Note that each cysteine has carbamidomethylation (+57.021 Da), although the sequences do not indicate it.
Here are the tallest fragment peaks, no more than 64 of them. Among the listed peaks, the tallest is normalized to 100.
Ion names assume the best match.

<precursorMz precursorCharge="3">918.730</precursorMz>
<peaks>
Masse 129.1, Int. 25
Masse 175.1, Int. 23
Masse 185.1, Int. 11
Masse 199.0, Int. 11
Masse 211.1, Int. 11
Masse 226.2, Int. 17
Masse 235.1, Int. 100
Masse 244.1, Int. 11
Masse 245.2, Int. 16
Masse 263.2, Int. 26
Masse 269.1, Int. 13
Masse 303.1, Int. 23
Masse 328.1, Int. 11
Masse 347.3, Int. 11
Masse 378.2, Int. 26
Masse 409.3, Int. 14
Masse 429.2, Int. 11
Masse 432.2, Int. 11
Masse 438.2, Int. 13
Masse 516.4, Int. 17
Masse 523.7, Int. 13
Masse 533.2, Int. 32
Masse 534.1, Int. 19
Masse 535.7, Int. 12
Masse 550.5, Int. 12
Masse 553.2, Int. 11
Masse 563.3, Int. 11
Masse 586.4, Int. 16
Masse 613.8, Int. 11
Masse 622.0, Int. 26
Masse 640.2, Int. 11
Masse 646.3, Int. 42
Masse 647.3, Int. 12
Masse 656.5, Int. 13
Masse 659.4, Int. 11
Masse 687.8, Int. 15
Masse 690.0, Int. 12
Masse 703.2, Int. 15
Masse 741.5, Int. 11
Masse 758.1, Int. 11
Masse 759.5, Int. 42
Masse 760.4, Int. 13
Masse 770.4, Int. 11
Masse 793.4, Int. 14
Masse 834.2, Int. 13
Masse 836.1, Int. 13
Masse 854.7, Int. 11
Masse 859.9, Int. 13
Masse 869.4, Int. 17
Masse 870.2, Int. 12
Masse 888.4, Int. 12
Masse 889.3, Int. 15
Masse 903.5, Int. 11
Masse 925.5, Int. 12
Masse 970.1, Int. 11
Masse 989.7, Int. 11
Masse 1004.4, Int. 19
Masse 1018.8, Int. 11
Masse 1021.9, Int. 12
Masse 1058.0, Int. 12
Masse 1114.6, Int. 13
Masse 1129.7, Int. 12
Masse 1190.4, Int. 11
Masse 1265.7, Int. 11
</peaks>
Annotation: 175.1 -> y1, 303.1 -> y2, 432.2 -> y3, 533.2 -> y4, 646.3 -> y5, 759.5 -> y6, 888.4 -> y7, 1058.0 -> y17++, 378.2 -> b3, 640.2 -> b5, 613.8 -> b10++, 869.4 -> b14++, 1114.6 -> y9-H2O, 235.1 -> a2, 263.2 -> b2 or b4++, 647.3 -> y5 iso1, 760.4 -> y6 iso1
Leading candidate: DFDFDKPM[Oxidation]TLNDS[Phospho]DEELLTEQR [85%]; alternatively DFDFDKPM[Oxidation]T[Phospho]LNDSDEELLTEQR [15%]
Too few site-determining ions to place the modification firmly.
Backbone bonds with an ion: 11 of 21
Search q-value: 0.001
Source protein: 60S ribosome subunit biogenesis protein NOP8 (NOP8, Q08287)
Protein positions: 256-277
Precursor neutral mass: 2753.168 Da

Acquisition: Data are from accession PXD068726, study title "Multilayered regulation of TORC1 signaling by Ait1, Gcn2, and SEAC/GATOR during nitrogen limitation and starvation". The sample comes from Saccharomyces cerevisiae. Peptides were produced with trypsin as the protease. Mass spectrometer used: Orbitrap Fusion Lumos. Fragment tolerance: 0.5 m/z.